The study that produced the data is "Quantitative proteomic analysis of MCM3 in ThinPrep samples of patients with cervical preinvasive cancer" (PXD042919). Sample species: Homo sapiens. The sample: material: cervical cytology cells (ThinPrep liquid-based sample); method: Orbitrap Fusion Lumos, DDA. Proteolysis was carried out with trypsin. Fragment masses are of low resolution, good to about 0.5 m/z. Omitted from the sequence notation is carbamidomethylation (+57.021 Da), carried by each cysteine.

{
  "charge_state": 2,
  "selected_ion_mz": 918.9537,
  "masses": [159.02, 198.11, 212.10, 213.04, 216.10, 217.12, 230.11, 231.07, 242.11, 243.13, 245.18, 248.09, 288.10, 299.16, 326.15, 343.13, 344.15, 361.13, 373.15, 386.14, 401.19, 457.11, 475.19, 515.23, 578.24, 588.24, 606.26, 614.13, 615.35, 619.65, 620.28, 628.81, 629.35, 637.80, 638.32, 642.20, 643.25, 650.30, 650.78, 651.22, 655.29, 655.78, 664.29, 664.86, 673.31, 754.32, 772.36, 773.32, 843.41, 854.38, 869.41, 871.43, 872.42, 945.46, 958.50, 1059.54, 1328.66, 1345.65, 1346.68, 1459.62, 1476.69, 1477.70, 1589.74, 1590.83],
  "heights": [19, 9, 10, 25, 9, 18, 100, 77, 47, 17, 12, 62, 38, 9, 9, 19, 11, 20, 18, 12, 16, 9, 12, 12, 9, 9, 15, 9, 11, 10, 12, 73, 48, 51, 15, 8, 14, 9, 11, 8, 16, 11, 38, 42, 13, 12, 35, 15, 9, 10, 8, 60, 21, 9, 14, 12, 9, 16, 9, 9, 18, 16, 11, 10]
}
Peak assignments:
230.11 y2-H2O+
248.09 y2+
871.43 b8+
637.80 b12++
288.10 b3+
664.29 y6+
772.36 b7+
872.42 b8+ isotope
361.13 y3+
343.13 y3-H2O+
159.02 b2+
373.15 a4+
1476.69 b14+
1477.70 b14+ isotope
1345.65 b13+
401.19 b4+
773.32 b7+ isotope
643.25 b6+
958.50 b9+
673.31 b13++
515.23 b5+
475.19 y4-NH3+
1059.54 b10+
754.32 b7-H2O+
615.35 a6+
1589.74 b15+
854.38 b8-NH3+
1590.83 b15+ isotope
1328.66 b13-NH3+
1459.62 b14-NH3+
1346.68 b13+ isotope
843.41 a8+
ID: SAELNKEVSTNTAMIQT
Reliability: 99%
Modifications: none | Monoisotopic mass: 1835.8935 Da | Share of listed intensity explained: 55% | Backbone bonds with an ion: 14 of 16 | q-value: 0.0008 | Protein match: Keratin, type I cytoskeletal 13 (KRT13, P13646) | Position in protein: 300-316 | Species: Homo sapiens